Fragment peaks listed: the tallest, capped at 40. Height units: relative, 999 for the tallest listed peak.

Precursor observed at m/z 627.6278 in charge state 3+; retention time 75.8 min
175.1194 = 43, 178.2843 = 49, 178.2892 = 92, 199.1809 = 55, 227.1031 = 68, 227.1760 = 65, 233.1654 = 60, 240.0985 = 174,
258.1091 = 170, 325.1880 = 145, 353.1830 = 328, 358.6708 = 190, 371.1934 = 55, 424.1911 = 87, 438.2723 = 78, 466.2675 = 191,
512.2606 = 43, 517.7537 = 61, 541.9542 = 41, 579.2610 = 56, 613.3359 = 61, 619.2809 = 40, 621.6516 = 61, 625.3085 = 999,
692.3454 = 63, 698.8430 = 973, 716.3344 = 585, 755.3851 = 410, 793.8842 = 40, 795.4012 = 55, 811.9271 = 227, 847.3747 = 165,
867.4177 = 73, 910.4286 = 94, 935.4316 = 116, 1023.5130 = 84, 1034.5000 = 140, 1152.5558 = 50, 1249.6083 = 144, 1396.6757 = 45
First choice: SC(+57.02)AFLIADGVMPSNENR (0.90)
Modified residues: carbamidomethylation on C2
Molecular formula: C78H125N23O27S2
Calculated monoisotopic mass: 1879.8557 Da
Bond coverage: 7 of 16
Source protein: Alanine--tRNA ligase (alaS, Q8X3W8)
Location: 290-306
Organism: Escherichia coli
Measured neutral mass: 1879.862 Da
Ion assignments:
y1: 175.1194
y6^2+: 358.6708
y7^2+: 424.1911
b5: 579.2610
y5: 619.2809
b6: 692.3454
y6: 716.3344
y7: 847.3747
b9: 935.4316
b10: 1034.5000
Further peaks fit a co-eluting peptide: EQIIFPEIDYDKVDR, 3+, precursor 627.32. Ions: b2 258.1091, b3 371.1934, y6 795.4012, y7 910.4286, y8 1023.5130, y9 1152.5558, y10 1249.6083, y11 1396.6757

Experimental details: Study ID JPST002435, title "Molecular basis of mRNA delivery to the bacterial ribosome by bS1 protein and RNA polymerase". Species of origin: Escherichia coli. Conditions of this sample: fraction: peptide SEC fraction 10. The peptides come from proteins digested with trypsin. Mass spectrometer Orbitrap Fusion Lumos, fragmentation HCD.